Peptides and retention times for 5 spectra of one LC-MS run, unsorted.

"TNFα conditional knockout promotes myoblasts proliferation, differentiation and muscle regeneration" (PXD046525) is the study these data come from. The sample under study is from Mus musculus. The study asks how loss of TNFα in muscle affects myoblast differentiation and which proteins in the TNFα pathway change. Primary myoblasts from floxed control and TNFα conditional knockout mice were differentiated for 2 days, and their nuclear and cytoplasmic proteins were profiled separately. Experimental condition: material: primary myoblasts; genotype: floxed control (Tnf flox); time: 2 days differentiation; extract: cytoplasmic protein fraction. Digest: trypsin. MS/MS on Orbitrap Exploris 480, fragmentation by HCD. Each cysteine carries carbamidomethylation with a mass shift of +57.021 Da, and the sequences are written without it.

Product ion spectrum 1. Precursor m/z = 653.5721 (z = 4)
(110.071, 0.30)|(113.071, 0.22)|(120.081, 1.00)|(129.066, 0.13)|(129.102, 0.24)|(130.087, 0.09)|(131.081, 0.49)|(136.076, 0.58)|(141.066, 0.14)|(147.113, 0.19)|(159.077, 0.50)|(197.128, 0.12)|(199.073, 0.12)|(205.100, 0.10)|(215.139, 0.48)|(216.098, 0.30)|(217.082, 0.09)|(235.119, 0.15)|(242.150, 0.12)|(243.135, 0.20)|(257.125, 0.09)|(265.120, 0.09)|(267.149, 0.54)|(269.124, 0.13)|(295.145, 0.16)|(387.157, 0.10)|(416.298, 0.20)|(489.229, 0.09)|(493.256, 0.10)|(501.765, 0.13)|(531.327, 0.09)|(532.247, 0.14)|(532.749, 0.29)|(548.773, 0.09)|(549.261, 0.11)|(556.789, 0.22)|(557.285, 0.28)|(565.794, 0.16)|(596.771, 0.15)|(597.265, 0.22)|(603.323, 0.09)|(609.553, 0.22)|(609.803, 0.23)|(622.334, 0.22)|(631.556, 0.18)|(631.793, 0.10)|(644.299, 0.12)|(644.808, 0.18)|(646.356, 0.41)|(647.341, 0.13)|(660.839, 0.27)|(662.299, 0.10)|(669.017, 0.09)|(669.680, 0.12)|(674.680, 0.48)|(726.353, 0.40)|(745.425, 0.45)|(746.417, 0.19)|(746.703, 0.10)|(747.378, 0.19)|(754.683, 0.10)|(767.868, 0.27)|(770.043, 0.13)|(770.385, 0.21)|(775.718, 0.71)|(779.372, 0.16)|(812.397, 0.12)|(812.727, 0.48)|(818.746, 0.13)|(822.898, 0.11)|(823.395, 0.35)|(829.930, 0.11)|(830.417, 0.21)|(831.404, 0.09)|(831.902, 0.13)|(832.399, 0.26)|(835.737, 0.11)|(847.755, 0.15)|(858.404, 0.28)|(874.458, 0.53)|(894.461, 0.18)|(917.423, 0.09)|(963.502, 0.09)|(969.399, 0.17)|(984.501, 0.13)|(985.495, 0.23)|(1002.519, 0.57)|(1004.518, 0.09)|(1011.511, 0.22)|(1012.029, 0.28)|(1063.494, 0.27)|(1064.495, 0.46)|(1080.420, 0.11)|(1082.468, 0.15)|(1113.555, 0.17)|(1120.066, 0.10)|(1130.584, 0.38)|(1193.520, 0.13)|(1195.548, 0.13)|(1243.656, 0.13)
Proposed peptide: ASQSSEPHESSQLLQQEVDDLRK
Assignment confidence: 99%
Lower-ranked matches: nothing close
Peaks accounted for: 110.071 is imm H; 129.102 is y1-H2O; 130.087 is y1-NH3; 131.081 is a2; 141.066 is b2-H2O; 147.113 is y1; 159.077 is b2; 269.124 is b3-H2O; 416.298 is y3; 493.256 is y8-NH3++; 501.765 is y8++; 531.327 is y4; 556.789 is y9-H2O++; 557.285 is y9-NH3++; 565.794 is y9++; 622.334 is y10++; 646.356 is y5; 674.680 is y17+++; 745.425 is y6; 746.703 is y19+++; 775.718 is y20+++; 829.930 is y14++; 874.458 is y7; 894.461 is y15++; 984.501 is y8-H2O; 985.495 is y8-NH3; 1002.519 is y8; 1011.511 is y17++; 1113.555 is y9-NH3; 1130.584 is y9; 1243.656 is y10
RT (min): 44.4

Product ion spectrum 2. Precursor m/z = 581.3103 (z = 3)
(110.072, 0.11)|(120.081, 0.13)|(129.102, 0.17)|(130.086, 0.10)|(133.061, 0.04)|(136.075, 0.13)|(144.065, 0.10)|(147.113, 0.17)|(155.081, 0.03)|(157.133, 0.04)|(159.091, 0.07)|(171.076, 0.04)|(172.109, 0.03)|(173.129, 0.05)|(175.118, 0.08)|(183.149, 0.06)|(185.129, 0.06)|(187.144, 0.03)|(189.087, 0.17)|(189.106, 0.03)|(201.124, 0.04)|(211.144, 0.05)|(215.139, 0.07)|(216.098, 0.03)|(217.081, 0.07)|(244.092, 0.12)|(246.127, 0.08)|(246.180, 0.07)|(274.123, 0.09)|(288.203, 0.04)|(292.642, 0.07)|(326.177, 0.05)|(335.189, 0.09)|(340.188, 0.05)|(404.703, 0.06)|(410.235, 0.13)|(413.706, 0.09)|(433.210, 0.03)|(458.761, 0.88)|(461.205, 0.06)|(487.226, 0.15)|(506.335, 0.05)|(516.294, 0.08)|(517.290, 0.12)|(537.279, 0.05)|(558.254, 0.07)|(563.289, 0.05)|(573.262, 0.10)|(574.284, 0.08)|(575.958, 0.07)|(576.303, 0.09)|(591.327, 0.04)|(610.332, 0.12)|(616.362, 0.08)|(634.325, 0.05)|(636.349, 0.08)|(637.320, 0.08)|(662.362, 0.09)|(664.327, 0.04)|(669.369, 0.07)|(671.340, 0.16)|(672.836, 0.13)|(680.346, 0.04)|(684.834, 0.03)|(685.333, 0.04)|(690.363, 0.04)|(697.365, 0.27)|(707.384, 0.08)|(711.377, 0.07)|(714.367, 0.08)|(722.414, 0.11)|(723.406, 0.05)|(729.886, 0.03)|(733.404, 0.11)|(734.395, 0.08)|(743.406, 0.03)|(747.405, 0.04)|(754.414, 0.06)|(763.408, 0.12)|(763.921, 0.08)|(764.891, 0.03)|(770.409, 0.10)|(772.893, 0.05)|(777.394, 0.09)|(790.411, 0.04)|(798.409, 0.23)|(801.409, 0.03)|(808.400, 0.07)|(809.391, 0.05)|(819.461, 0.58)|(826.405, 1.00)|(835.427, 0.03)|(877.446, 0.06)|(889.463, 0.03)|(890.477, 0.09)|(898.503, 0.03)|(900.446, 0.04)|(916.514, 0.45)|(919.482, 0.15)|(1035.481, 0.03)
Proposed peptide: DTNRPLEPPSEFIVK
Assignment confidence: 99%
Lower-ranked matches: nothing close
Peaks accounted for: 120.081 is imm F; 129.102 is y1-H2O; 130.086 is y1-NH3; 147.113 is y1; 183.149 is int(PL-CO); 189.087 is a2; 211.144 is int(PL); 216.098 is int(TN); 217.081 is b2; 246.180 is y2; 292.642 is b5++; 340.188 is int(PLE); 404.703 is b7-H2O++; 410.235 is y7++; 413.706 is b7++; 458.761 is y8++; 461.205 is int(PSEF); 487.226 is b4; 506.335 is y4; 558.254 is int(PPSEF); 574.284 is int(PSEFI); 669.369 is a6; 671.340 is int(PPSEFI); 680.346 is b6-NH3; 697.365 is b6; 722.414 is y6; 754.414 is y13-H2O++; 798.409 is b14++; 808.400 is b7-H2O; 819.461 is y7; 826.405 is b7; 898.503 is y8-H2O; 916.514 is y8
Likely also present: DQWAAAMTLR/2 at m/z 581.79, with 175.118 is y1; 244.092 is b2; 288.203 is y2; 591.327 is y5; 662.362 is y6; 733.404 is y7; 919.482 is y8
RT (min): 55.5

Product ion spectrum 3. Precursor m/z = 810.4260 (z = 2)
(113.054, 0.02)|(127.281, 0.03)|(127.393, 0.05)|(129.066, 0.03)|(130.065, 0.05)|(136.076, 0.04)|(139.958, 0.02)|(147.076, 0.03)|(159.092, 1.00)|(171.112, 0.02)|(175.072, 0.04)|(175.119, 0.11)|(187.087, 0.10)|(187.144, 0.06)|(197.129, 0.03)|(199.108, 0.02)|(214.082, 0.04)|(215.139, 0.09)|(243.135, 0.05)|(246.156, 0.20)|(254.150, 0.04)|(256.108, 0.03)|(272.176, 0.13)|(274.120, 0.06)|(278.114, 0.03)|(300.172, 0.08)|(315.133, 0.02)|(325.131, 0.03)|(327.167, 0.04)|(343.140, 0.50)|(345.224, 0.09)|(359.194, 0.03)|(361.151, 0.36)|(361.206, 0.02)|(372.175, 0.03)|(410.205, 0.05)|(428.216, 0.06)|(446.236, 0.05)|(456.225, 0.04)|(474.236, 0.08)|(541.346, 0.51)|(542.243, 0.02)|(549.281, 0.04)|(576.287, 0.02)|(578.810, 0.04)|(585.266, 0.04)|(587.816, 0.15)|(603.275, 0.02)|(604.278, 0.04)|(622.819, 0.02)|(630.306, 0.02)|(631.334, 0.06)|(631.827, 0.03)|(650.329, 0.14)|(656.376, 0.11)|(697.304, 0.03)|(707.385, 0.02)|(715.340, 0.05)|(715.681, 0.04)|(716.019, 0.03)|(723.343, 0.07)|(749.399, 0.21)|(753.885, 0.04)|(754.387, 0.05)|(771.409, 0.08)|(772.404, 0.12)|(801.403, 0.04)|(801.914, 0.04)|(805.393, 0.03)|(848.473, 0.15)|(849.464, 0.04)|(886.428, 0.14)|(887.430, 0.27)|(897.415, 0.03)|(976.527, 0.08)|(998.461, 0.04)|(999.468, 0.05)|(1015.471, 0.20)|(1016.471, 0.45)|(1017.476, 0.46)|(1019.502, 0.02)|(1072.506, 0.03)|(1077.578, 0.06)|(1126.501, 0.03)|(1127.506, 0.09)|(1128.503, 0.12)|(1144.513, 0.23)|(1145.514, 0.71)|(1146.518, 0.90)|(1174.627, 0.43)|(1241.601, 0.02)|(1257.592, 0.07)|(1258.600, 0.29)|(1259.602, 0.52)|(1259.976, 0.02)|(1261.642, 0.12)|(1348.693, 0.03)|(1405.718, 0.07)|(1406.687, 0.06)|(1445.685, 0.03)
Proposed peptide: LTGSSPTQVVTCLTR
Assignment confidence: 99%
Lower-ranked matches: nothing close
Peaks accounted for: 175.119 is y1; 187.144 is a2; 197.129 is b2-H2O; 215.139 is b2; 254.150 is b3-H2O; 359.194 is b4; 428.216 is b5-H2O; 549.281 is y4; 578.810 is y10-H2O++; 587.816 is y10++; 622.819 is y11-NH3++; 631.334 is y11++; 650.329 is y5; 749.399 is y6; 753.885 is y14++; 754.387 is y14++ iso1; 801.914 is prec-NH3++; 848.473 is y7; 976.527 is y8; 1077.578 is y9; 1174.627 is y10; 1348.693 is y12; 1405.718 is y13
Likely also present: SSWLEEDDDPVVAR/2 at m/z 809.38, with 175.072 is b2; 246.156 is y2; 345.224 is y3; 361.151 is b3; 474.236 is b4; 541.346 is y5; 603.275 is b5; 656.376 is y6; 886.428 is y8; 1015.471 is y9; 1144.513 is y10; 1257.592 is y11
RT (min): 52.5

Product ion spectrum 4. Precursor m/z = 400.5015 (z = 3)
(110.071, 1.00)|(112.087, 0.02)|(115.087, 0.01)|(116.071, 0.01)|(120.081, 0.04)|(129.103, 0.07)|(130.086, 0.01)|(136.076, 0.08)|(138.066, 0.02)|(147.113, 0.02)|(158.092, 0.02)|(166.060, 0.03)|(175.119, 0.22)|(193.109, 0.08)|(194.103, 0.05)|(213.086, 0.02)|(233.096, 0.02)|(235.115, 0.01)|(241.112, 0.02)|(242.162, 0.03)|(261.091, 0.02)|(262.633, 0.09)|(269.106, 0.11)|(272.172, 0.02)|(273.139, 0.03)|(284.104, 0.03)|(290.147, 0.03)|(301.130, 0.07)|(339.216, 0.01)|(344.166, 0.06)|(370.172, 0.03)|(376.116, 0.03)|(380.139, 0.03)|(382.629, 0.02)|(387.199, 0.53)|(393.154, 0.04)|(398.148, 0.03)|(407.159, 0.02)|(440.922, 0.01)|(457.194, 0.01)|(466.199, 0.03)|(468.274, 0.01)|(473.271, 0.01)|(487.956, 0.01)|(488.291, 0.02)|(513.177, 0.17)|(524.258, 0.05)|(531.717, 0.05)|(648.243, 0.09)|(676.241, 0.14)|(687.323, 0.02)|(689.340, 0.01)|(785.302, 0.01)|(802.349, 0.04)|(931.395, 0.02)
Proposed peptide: HMEDYHPDR
Assignment confidence: 99%
Lower-ranked matches: nothing close
Peaks accounted for: 110.071 is imm H; 112.087 is imm R-NH3; 136.076 is imm Y; 158.092 is y1-NH3; 175.119 is y1; 194.103 is y3++; 213.086 is int(PD); 233.096 is int(ME-CO); 241.112 is a2; 261.091 is int(ME); 262.633 is y4++; 269.106 is b2; 290.147 is y2; 301.130 is int(YH); 344.166 is y5++; 370.172 is y3-NH3; 376.116 is int(MED); 380.139 is b3-H2O; 387.199 is y3; 398.148 is b3; 407.159 is b6++; 457.194 is y7-H2O++; 466.199 is y7++; 513.177 is b4; 524.258 is y4; 531.717 is y8++; 648.243 is a5; 676.241 is b5; 687.323 is y5; 802.349 is y6; 931.395 is y7
RT (min): 8.0

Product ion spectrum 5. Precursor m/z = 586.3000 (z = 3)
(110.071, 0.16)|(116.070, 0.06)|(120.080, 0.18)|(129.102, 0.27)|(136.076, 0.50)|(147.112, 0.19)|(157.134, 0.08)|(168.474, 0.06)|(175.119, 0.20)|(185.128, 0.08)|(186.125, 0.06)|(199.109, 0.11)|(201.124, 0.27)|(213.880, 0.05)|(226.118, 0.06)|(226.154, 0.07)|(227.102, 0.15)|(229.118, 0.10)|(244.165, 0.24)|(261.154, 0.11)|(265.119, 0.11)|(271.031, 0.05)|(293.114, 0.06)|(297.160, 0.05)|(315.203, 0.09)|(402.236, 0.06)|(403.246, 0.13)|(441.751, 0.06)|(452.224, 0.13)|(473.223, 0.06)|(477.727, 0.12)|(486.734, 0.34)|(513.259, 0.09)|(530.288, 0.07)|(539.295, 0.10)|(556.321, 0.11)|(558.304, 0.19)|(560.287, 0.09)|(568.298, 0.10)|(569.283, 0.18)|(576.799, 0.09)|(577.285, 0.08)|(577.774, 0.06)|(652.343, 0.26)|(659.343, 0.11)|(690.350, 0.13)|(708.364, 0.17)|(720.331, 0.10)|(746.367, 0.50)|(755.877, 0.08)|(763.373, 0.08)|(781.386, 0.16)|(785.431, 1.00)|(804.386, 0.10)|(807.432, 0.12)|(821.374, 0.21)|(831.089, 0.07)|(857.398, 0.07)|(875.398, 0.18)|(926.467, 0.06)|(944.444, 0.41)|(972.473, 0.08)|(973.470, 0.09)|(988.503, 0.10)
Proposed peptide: VFRPIGDPESEQSAPK
Assignment confidence: 99%
Lower-ranked matches: nothing close
Peaks accounted for: 120.080 is imm F; 129.102 is y1-H2O; 147.112 is y1; 226.154 is y2-H2O; 244.165 is y2; 315.203 is y3; 402.236 is y4; 403.246 is b3; 441.751 is b8++; 452.224 is y13+++; 477.727 is y9-H2O++; 486.734 is y9++; 513.259 is y5-NH3; 530.288 is y5; 659.343 is y6; 746.367 is y7; 755.877 is y14++; 785.431 is b7; 857.398 is y8-H2O; 875.398 is y8; 972.473 is y9; 973.470 is y9 iso1
RT (min): 27.4